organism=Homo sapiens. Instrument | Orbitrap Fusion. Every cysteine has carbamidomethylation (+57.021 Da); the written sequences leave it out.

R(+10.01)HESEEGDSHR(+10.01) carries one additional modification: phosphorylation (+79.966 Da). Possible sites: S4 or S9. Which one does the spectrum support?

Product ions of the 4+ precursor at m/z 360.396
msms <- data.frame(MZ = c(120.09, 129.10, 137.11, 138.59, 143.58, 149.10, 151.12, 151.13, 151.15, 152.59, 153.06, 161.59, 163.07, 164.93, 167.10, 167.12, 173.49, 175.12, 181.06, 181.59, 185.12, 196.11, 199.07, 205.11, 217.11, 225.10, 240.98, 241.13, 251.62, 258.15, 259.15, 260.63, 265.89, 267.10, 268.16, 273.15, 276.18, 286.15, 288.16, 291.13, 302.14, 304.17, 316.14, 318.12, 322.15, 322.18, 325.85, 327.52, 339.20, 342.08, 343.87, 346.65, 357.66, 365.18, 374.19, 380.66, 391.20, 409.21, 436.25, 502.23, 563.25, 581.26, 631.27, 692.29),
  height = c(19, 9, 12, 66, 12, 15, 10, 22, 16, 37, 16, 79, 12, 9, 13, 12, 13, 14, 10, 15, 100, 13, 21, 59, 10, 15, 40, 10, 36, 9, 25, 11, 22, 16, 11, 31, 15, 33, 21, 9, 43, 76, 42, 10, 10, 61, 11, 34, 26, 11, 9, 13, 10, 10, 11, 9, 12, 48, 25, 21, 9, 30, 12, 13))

S4 carries the modification: R(+10.01)HES(+79.97)EEGDSHR(+10.01). Checked against y3²⁺ at 205.11, y3 at 409.21 and y5 at 581.26: S4 fits, no fit for S9.

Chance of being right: 0.99
Identified fragments:
152.59,b2²⁺
161.59,y2²⁺
167.12,y1-H2O
185.12,y1
196.11,y3-H2O²⁺
205.11,y3²⁺
217.11,b3²⁺
225.10,SH internal
251.62,b4-H3PO4²⁺
267.10,HE internal
276.18,a2
291.13,y5²⁺
304.17,b2
316.14,b5-H3PO4²⁺
322.18,y2
346.65,y6-H2O²⁺
380.66,b6-H3PO4²⁺
391.20,y3-H2O
409.21,y3
502.23,b4-H3PO4
563.25,y5-H2O
581.26,y5
631.27,b5-H3PO4
692.29,y6-H2O